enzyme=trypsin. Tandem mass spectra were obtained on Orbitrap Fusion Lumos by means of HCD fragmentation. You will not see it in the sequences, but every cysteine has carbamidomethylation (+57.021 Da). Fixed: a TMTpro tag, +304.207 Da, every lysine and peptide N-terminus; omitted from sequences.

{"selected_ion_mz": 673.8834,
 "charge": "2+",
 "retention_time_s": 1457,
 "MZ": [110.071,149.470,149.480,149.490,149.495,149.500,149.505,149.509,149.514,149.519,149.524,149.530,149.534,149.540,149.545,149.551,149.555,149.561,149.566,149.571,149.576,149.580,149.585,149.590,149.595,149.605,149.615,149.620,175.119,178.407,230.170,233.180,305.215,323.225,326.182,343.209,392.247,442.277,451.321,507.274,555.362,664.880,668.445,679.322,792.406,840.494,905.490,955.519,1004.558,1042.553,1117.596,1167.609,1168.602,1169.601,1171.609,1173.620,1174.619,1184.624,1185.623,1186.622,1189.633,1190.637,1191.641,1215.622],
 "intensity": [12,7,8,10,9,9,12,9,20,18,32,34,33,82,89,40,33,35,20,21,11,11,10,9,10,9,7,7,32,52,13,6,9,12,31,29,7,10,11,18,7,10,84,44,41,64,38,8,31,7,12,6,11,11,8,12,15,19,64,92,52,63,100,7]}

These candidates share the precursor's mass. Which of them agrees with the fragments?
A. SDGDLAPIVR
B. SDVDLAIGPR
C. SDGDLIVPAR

Best fit: C
The matched b and y ions number 9 for A, 7 for B and 13 for C.

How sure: confident
Explained peaks:
175.12 → y1
305.22 → whole tag
326.18 → y3-NH3
343.21 → y3
392.25 → b1
442.28 → y4
507.27 → b2
555.36 → y5
664.88 → p-H2O 2+
668.45 → y6
679.32 → b4
792.41 → b5
840.49 → y8
905.49 → b6
955.52 → y9
1004.56 → b7